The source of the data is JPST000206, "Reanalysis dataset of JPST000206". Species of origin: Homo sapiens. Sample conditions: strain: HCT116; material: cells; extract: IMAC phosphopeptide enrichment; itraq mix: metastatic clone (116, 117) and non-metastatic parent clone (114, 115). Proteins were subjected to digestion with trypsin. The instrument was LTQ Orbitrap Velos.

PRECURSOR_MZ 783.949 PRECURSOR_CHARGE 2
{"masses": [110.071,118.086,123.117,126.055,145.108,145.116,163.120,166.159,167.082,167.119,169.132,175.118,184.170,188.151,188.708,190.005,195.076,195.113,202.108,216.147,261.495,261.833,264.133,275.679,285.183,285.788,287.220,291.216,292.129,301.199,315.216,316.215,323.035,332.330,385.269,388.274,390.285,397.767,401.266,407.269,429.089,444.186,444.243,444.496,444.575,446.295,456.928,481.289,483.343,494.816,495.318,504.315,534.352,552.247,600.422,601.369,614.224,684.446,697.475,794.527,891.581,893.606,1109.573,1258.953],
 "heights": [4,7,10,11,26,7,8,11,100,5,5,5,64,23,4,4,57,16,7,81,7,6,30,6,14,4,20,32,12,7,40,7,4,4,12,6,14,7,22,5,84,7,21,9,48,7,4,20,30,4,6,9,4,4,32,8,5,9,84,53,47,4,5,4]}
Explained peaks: 291.216 -> y1 +K(+144.10), 390.285 -> y2 +V, 600.422 -> y4 +PI, 697.475 -> y5 +P, 794.527 -> y6 +P, 397.767 -> y6^2, 891.581 -> y7 +P, 446.295 -> y7^2, 494.816 -> y8^2 +P, 216.147 -> b1 +(+144.10)-A, 315.216 -> b2 +V, 481.289 -> b4-H3PO4, 188.151 -> a1, 287.220 -> a2, 407.269 -> PPIV internal, 504.315 -> PPPIV internal, 601.369 -> PPPPIV internal, 145.108 -> whole tag, 316.215 -> b2+i
Putative peptide: (+144.10)-AVPS(+79.97)PPPPPIVK(+144.10)
Probability: 0.99
Monoisotopic mass: 1565.8826 Da | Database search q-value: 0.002 | Protein match: Unconventional myosin-XVB (MYO15B, Q96JP2) | Precursor neutral mass: 1565.883 Da